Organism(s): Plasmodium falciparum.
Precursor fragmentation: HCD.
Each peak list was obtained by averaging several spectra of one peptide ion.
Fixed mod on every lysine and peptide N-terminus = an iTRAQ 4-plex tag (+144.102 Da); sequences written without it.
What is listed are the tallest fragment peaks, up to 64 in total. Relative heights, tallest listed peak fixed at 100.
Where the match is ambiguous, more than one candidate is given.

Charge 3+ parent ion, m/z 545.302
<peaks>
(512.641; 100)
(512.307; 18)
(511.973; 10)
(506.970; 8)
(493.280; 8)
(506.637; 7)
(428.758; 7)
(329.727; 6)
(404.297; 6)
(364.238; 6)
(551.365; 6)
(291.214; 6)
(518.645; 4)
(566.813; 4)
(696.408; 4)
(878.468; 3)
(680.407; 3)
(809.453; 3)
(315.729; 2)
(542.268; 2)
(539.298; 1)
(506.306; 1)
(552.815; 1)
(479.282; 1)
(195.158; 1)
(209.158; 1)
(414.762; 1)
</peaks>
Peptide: KIQS[Phospho]EEFLK (prob. 99%)
PTMs: phosphorylation on S4
Formula: C63[13C]9H121N15[15N]3O22P
Bonds covered: 7 of 8
Annotated peaks:
209.158	b1^2
291.214	y1
329.727	b3^2
364.238	b4-H3PO4^2
404.297	y2
428.758	b5-H3PO4^2
493.280	b6-H3PO4^2
512.641	parent-H3PO4^3
539.298	parent-H2O^3
542.268	b6^2
551.365	y3
566.813	b7-H3PO4^2
680.407	y4
809.453	y5
878.468	y6-H3PO4